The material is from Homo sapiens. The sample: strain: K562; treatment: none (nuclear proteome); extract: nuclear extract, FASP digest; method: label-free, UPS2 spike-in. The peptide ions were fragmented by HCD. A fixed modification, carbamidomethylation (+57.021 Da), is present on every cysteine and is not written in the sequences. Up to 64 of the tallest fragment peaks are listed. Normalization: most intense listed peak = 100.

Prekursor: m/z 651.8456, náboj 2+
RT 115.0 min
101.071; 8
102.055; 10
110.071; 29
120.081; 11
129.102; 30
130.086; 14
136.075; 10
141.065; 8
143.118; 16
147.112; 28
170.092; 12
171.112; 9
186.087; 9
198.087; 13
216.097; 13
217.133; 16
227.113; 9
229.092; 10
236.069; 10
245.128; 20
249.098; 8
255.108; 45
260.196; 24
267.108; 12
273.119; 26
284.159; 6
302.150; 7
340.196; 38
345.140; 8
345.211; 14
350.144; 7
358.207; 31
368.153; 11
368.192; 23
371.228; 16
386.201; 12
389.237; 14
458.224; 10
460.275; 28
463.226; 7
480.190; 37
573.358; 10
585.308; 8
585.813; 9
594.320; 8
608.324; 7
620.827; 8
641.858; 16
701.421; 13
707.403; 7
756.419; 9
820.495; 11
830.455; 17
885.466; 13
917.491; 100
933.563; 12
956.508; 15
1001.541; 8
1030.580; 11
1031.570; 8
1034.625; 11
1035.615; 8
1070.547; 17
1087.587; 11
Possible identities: {"GGTGISEQIAELK": 0.99}
Calculated monoisotopic mass: 1301.6827 Da
Cleavages seen: 10 of 12
From protein: Probable ATP-dependent RNA helicase DDX46 (DDX46, Q7L014)
Taxon: Homo sapiens
Neutral mass: 1301.677 Da
Order not fixed by the main ion series: G1-T3
Peaks accounted for: 101.071: imm(Q); 102.055: imm(E); 129.102: y1-18; 130.086: y1-17; 143.118: internal GI-28; 147.112: y1; 171.112: internal GI; 198.087: b3-18; 216.097: b3; 255.108: b4-18; 260.196: y2; 273.119: b4; 345.140: internal SEQ; 358.207: a5; 368.192: b5-18; 371.228: y3-18; 386.201: b5; 389.237: y3; 458.224: internal ISEQ; 460.275: y4; 573.358: y5; 701.421: y6; 830.455: y7; 917.491: y8; 1030.580: y9; 1087.587: y10